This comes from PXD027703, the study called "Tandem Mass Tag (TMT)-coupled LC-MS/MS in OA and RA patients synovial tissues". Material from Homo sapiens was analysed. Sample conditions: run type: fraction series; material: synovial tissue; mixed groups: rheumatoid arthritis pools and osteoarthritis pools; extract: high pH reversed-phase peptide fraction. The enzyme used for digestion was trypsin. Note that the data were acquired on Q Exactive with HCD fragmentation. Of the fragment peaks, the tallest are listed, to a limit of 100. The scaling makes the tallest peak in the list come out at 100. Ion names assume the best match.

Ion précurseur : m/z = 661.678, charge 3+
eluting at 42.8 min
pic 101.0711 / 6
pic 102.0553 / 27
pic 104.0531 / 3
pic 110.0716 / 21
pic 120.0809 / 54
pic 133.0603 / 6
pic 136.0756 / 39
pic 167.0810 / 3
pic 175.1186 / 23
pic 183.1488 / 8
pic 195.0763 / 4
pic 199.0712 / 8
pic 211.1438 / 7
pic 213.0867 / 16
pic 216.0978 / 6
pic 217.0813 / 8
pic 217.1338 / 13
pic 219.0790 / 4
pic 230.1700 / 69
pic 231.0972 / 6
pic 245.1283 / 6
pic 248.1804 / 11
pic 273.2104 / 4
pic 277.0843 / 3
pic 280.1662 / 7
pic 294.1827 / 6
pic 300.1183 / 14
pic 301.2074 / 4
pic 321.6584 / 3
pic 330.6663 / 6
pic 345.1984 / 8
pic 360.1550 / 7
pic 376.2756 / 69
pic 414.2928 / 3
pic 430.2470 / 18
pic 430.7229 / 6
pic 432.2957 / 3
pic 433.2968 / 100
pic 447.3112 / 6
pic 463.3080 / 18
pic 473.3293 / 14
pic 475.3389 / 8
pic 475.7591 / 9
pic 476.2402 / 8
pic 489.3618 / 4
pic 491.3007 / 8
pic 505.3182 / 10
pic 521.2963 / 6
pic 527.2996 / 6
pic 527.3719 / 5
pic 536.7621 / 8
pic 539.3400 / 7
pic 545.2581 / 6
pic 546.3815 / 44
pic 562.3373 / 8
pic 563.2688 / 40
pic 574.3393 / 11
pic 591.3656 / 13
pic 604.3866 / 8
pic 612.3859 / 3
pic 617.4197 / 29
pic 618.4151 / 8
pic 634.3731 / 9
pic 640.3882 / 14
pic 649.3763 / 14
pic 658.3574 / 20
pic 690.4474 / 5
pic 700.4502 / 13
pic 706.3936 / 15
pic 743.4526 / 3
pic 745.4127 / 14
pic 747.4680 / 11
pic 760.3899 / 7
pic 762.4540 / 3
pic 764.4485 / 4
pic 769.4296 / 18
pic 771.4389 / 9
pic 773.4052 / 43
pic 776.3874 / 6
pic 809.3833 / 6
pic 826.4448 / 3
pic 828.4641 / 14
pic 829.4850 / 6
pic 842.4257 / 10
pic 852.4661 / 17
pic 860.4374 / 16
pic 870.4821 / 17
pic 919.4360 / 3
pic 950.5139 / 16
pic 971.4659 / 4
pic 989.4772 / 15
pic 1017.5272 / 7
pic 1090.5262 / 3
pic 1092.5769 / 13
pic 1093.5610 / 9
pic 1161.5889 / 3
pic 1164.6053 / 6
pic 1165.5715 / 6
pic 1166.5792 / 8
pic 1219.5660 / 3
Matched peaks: 376.28: y1, 433.30: y2, 546.38: y3, 617.42: y4, 764.45: y5, 345.20: b1, 476.24: b2, 563.27: b3, 773.41: b5, 860.44: b6, 989.48: b7, 1090.53: b8, 1219.57: b9, 700.45: y5-CH4SO, 545.26: b3-H2O, 842.43: b6-H2O, 971.47: b7-H2O, 745.41: a5, 102.06: E immonium, 104.05: M immonium, 230.17: intact tag
Top hit: [+229.1629]-DMSPLSETEM[+15.9949]ALGK[+229.1629]
Certainty: 0.99
Elemental formula: C78[13C]8H145N17[15N]2O29S2
Calculated mass: 1982.0106 Da
Backbone bonds with an ion: 12 of 13
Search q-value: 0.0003
Protein match: Microtubule-associated protein 4 (MAP4, P27816)
Measured neutral mass: 1982.012 Da
Residues the ladder does not order: P4-L5